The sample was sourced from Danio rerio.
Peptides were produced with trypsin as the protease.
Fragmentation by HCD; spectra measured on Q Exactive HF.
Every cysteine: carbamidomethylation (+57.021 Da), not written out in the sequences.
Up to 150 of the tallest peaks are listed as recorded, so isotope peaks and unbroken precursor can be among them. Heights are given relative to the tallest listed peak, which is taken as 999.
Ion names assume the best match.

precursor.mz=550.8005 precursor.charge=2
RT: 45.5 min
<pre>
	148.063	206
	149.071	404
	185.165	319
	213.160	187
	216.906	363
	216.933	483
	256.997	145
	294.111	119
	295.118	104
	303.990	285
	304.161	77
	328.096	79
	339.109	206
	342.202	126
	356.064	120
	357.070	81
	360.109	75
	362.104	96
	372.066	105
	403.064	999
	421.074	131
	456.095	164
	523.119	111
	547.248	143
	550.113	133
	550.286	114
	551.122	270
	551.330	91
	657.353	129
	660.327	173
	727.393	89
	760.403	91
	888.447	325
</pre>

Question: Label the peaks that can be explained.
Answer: 304.161 y2, 547.248 y5, 660.327 y6, 888.447 y8, 213.160 b2, 342.202 b3, 185.165 a2

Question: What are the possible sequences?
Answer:
1. LVEVIGADER, probability 0.99

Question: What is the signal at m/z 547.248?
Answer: m/z 547.248 is labelled y5, which refers to the last 5 residues (GADER), charge 1+.

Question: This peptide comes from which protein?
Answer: Protein Njmu-R1 (wu:fj62a01, Q0P4A2), residues 200 to 209.